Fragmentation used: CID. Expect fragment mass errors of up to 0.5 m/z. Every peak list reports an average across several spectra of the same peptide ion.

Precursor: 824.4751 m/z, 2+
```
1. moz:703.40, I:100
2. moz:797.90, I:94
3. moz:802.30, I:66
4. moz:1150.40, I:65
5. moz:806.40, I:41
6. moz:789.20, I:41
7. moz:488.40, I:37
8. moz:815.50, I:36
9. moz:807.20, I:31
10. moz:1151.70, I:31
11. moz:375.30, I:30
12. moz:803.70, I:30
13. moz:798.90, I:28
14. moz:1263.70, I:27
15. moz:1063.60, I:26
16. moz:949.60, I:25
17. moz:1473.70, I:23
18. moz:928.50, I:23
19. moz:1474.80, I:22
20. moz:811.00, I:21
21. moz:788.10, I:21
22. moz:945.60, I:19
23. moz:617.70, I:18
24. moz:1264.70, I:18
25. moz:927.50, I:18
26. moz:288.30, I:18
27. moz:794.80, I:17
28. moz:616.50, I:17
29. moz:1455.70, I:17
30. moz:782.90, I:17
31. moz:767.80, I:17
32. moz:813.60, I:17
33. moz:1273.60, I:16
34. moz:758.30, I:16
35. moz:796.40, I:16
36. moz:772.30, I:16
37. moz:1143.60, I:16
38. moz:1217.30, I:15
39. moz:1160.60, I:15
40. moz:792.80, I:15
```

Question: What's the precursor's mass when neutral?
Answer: It is 1646.936 Da, since (m/z − 1.00728) × 2 gives that value.

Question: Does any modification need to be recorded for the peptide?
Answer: No modifications to list.

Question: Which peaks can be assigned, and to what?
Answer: 703.40 = y6, 802.30 = y7, 1150.40 = y10, 488.40 = y4, 815.50 = parent-H2O(2+), 375.30 = y3, 1263.70 = y11, 1063.60 = y9, 949.60 = y8, 1473.70 = b14, 928.50 = b9-NH3, 1474.80 = b14 isotope, 945.60 = b9, 1264.70 = y11 isotope, 927.50 = b9-H2O, 288.30 = y2, 616.50 = y5, 1455.70 = b14-H2O, 767.80 = y14(2+), 1273.60 = b12, 1143.60 = b11-NH3, 1160.60 = b11

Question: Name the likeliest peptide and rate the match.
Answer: LTGLLSNFVSQLSIR
Reliability: near certain

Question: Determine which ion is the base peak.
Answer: Ion: y6. m/z: 703.40. Corresponds to the last 6 residues (SQLSIR), charge 1+.

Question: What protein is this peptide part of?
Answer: Cohesin subunit psc3 (psc3, O13816), residues 180 to 194.

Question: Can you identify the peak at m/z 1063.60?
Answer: m/z 1063.60 represents y9, namely the last 9 residues (NFVSQLSIR), charge 1+.